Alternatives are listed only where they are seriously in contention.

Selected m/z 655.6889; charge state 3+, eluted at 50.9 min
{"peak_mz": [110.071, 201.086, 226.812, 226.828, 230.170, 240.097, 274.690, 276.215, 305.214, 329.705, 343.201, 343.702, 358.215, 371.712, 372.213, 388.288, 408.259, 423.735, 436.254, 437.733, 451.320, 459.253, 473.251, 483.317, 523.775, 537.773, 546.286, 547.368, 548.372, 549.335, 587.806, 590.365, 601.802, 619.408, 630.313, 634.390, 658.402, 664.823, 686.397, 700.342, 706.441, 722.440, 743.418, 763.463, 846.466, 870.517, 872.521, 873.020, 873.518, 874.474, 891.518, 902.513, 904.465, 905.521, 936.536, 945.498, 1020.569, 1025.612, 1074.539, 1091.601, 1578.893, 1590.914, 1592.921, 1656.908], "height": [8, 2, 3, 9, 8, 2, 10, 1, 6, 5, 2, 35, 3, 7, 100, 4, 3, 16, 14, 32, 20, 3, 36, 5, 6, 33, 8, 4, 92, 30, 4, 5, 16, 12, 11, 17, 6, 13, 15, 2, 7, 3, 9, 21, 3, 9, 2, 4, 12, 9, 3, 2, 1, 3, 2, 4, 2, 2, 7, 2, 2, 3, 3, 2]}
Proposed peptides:
#1 [TMTpro]-MLHGMAEQGSAPK[TMTpro] (very strong, 99%)
Modifications: a TMTpro tag on the N-terminus and a TMTpro tag on K13 | Mass error: -1.0 ppm | Share of listed intensity explained: 77% | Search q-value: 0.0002 | Measured neutral mass: 1964.045 Da | Residues the ladder does not order: none
Peak assignments:
b4²⁺	372.213
y2	548.372
b6²⁺	473.251
b3²⁺	343.702
b7²⁺	537.773
b5²⁺	437.733
b2	549.335
y5	763.463
y1	451.320
b8²⁺	601.802
b3	686.397
b1	436.254
b10-H2O²⁺	664.823
y6-H2O	873.518
y3	619.408
b9²⁺	630.313
y2²⁺	274.690
b4	743.418
H immonium	110.071
b7	1074.539
y4	706.441
tag ion	305.214
a3	658.402
b6	945.498
y6	891.518
a1	408.259
AE internal	201.086
y7	1020.569
b11-H2O²⁺	700.342
y8	1091.601

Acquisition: The enzyme used for digestion was trypsin. Spectra from Orbitrap Fusion Lumos.